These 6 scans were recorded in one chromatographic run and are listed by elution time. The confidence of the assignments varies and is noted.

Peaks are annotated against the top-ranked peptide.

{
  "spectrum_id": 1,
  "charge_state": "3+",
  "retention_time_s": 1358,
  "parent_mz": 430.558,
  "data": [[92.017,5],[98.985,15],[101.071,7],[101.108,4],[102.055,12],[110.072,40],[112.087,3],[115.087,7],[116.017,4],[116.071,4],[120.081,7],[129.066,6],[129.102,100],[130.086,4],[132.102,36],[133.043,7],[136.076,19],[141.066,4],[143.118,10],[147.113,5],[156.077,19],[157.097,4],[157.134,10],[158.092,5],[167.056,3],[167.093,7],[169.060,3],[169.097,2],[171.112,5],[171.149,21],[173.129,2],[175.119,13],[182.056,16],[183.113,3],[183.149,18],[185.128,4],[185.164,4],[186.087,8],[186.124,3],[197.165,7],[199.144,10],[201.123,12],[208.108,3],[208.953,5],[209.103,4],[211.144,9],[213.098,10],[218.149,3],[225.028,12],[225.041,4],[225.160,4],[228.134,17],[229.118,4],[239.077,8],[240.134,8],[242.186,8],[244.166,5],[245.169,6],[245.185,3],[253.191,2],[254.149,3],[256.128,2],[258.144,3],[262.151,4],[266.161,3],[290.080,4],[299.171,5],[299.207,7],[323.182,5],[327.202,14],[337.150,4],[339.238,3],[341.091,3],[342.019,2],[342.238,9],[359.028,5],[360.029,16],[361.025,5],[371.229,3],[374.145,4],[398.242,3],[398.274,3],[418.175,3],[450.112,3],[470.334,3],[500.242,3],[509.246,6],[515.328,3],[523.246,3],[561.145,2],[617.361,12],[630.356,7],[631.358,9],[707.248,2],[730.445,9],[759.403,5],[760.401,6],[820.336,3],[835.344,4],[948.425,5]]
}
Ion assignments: 132.102 = y1 +L; 245.185 = y2 +L; 342.238 = y3 +P; 470.334 = y4 +K; 759.403 = y6 +C[+57.0215]E; 242.186 = b2 +LK; 371.229 = b3 +E; 820.336 = b6 +C[+57.0215]C[+57.0215]E; 948.425 = b7 +K; 523.246 = b8^2 +P; 225.160 = b2-17; 101.108 = Imm-K; 102.055 = Imm-E; 133.043 = Imm-C(cam)
Likeliest peptide: LKEC[+57.0215]C[+57.0215]EKPLL
How sure: 0.90
Backbone bonds with an ion: 7 of 9 | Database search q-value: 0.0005 | Termini: one end was not made by the enzyme

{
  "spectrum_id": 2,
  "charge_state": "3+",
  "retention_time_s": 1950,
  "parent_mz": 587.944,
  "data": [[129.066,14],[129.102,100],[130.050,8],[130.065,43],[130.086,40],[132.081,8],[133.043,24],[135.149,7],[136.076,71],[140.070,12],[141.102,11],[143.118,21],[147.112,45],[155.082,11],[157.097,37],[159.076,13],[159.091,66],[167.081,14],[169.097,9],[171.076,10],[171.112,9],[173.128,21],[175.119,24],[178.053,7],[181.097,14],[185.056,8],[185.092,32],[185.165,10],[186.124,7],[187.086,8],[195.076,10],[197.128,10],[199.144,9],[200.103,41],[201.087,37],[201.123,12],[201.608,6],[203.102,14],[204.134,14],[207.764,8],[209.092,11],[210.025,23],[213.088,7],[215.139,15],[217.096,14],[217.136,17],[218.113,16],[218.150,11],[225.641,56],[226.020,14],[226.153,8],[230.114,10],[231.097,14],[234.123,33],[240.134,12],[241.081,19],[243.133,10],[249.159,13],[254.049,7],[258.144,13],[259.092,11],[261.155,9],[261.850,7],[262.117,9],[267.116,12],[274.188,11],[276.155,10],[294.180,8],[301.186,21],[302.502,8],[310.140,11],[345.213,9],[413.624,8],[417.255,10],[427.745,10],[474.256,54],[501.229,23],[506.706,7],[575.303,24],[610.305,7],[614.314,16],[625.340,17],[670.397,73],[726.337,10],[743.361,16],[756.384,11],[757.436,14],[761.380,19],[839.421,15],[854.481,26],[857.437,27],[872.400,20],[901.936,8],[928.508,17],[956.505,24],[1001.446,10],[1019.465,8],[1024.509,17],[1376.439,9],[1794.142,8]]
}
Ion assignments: 147.112 = y1 +K; 276.155 = y2 +E; 474.256 = y4 +PT; 575.303 = y5 +T; 761.380 = y6 +W; 1019.465 = y8 +EE; 501.229 = b4; 614.314 = b5 +L; 743.361 = b6 +E; 872.400 = b7 +E; 1001.446 = b8 +E; 129.102 = y1-18; 130.086 = y1-17; 258.144 = y2-18; 726.337 = b6-17; 159.091 = Imm-W
Likeliest peptide: K[+57.0215]GEELEEEWTPTEK
How sure: 0.20
Other contenders: [+57.0215]-KGEELEEEWTPTEK [0.20]; KGE[+57.0215]ELEEEWTPTEK [0.15]; KGEE[+57.0215]LEEEWTPTEK [0.15]
Localization is not certain.

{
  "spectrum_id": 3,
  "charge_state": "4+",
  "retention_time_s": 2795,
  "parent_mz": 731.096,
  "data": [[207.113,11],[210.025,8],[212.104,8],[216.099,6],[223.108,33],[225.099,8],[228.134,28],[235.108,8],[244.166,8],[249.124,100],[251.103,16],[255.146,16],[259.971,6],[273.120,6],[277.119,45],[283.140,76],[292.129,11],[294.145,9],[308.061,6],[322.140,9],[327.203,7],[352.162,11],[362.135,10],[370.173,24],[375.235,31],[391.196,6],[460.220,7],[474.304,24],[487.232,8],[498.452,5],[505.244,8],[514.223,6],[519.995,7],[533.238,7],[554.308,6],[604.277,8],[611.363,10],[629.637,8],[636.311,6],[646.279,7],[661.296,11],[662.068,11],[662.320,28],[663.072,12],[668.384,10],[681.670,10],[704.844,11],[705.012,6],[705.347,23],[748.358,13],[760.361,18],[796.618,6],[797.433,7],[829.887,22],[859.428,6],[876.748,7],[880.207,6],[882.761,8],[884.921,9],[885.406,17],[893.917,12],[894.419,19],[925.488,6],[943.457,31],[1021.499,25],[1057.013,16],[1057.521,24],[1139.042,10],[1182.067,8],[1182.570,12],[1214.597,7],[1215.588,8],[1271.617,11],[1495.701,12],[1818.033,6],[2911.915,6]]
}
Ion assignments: 375.235 = y3 +SLR; 474.304 = y4 +V; 668.384 = y5 +H[+57.0215]; 797.433 = y6 +E; 925.488 = y7 +Q; 1271.617 = y10 +SQM; 636.311 = y10^2; 704.844 = y11^2 +H; 1495.701 = y12 +S; 748.358 = y12^2; 829.887 = y13^2 +Y; 893.917 = y14^2 +Q; 943.457 = y15^2 +V; 662.320 = y16^3 +V; 1021.499 = y17^2 +G; 1057.013 = y18^2 +A; 705.012 = y18^3; 1182.067 = y20^2 +SY; 662.068 = y23^4 +PGQ; 277.119 = b2 +FE; 646.279 = b6; 884.921 = y14-18^2; 885.406 = y14-17^2; 249.124 = a2; 207.113 = internal YA-28; 216.099 = internal QS; 223.108 = internal SY-28; 225.099 = internal SH; 228.134 = internal VQ; 235.108 = internal YA; 251.103 = internal SY; 273.120 = internal GQS; 283.140 = internal PGQ; 292.129 = internal QY; 322.140 = internal SYA; 327.203 = internal VVQ; 370.173 = internal PGQS; 391.196 = internal VQY; 533.238 = internal PGQSY; 604.277 = internal PGQSYA; 894.419 = y14^2 isotope; 1057.521 = y18^2 isotope; 1182.570 = y20^2 isotope
Likeliest peptide: FEPGQSYAGVVQYSHSQMQEH[+57.0215]VSLR
How sure: 0.60
Other contenders: FEPGQSYAGVVQYSHSQMQE[+57.0215]HVSLR [0.15]
Localization is not certain.

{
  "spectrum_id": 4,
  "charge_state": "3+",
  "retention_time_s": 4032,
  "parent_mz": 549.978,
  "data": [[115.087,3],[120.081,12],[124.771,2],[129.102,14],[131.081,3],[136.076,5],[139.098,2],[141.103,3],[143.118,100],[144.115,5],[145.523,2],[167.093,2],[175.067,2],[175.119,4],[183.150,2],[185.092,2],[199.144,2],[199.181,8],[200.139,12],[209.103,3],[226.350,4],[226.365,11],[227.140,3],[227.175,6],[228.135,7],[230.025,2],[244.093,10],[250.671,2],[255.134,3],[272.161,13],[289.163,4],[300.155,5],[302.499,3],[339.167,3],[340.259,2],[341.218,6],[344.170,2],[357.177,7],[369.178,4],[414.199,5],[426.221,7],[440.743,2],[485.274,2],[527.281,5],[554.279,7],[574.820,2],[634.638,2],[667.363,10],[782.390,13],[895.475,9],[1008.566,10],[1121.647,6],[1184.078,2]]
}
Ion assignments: 175.119 = y1 +R; 289.163 = y2 +N; 426.221 = y3 +H; 554.279 = y4 +Q; 667.363 = y5 +L; 782.390 = y6 +D; 895.475 = y7 +L; 1008.566 = y8 +L; 1121.647 = y9 +L; 300.155 = b2 +[+57.0215]-LE; 414.199 = b3 +N; 527.281 = b4 +L; 143.118 = a1; 272.161 = a2; 199.181 = internal LL-28; 200.139 = internal NL-28; 227.175 = internal LL; 228.135 = internal NL; 244.093 = internal EN; 339.167 = internal ENL-18; 340.259 = internal LLL; 341.218 = internal NLL; 357.177 = internal ENL
Likeliest peptide: [+57.0215]-LENLLLLDLQHNR
How sure: 0.70

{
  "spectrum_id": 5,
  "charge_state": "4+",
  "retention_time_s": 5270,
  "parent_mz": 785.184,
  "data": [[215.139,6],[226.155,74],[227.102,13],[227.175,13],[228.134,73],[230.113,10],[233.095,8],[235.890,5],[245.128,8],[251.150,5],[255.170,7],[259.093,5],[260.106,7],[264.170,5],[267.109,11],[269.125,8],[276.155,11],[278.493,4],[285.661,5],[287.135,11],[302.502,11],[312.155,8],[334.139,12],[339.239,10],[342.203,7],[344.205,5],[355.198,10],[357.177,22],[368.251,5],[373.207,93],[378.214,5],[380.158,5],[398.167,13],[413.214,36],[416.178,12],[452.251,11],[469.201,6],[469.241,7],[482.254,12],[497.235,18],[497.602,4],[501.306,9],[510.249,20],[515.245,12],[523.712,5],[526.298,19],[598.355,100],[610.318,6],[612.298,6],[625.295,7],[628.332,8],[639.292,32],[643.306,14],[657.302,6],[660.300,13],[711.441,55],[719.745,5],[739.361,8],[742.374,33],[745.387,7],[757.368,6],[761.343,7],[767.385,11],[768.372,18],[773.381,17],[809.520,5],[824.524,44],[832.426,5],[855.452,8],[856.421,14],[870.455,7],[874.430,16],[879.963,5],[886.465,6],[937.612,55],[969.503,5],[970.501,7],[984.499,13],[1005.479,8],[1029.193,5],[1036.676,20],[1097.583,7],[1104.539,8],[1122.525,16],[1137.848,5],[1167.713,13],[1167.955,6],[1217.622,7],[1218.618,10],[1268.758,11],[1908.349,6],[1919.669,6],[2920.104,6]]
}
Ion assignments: 276.155 = y2 +EK; 373.207 = y3 +P; 501.306 = y4 +K; 598.355 = y5 +P; 711.441 = y6 +L; 824.524 = y7 +I; 937.612 = y8 +L; 1036.676 = y9 +V; 1167.713 = y10 +M; 1268.758 = y11 +T; 228.134 = b2 +[+57.0215]-VA; 357.177 = b3 +E; 515.245 = b5 +GT; 643.306 = b6 +Q; 742.374 = b7 +V; 855.452 = b8 +L; 984.499 = b9 +E; 1097.583 = b10 +L; 355.198 = y3-18; 497.235 = b5-18; 625.295 = b6-18; 215.139 = internal IT; 226.155 = internal PK; 227.102 = internal PE; 227.175 = internal LI; 230.113 = internal TQ; 233.095 = internal TM; 245.128 = internal PF; 269.125 = internal GTQ-18; 287.135 = internal GTQ; 339.239 = internal LPK; 342.203 = internal VLE; 416.178 = internal EGTQ; 452.251 = internal PKPE; 660.300 = internal PFKGDD
Likeliest peptide: [+57.0215]-VAEGTQVLELPFKGDDITMVLILPKPEK
How sure: 0.75

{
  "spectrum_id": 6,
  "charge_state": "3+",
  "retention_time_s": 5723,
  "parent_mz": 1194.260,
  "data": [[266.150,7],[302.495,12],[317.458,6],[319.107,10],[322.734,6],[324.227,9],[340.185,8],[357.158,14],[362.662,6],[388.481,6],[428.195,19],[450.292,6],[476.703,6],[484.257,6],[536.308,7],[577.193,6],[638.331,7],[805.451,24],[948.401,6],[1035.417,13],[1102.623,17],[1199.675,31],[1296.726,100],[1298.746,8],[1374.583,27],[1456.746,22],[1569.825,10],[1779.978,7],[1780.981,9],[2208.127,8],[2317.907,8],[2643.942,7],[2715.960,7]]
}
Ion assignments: 805.451 = y7; 1102.623 = y10 +PSI; 1199.675 = y11 +P; 1296.726 = y12 +P; 1456.746 = y13 +C[+57.0215]; 1569.825 = y14 +I; 1779.978 = y16 +PI; 319.107 = b2 +[+57.0215]-C[+57.0215]T; 577.193 = b4 +EE; 948.401 = b7 +GKW; 1035.417 = b8 +S; 1374.583 = b11 +PEL; 324.227 = internal PII; 340.185 = internal PEL; 357.158 = internal PVC[+57.0215]; 428.195 = internal PVC[+57.0215]A; 484.257 = internal PIIC[+57.0215]; 536.308 = internal PELPV; 638.331 = internal PVC[+57.0215]API; 1780.981 = y16 isotope
Likeliest peptide: [+57.0215]-C[+57.0215]TEEGKWSPELPVC[+57.0215]APIIC[+57.0215]PPPSIPTFATLR
How sure: 0.40

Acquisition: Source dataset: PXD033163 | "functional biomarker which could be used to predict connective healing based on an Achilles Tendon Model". Source species: Homo sapiens. Tendon biopsies from patients with acute Achilles tendon rupture taken during surgical repair were profiled by label-free proteomics to find proteins prognostic of good versus poor 1-year patient-reported and functional outcome. The candidate eEF2 was then studied by gene silencing in fibroblasts. Experimental condition: material: Achilles tendon biopsy; clinical group: acute Achilles tendon rupture; method: C18 nanoLC, Q Exactive HF, data-dependent HCD. The peptides come from proteins digested with trypsin. Fragmentation by HCD.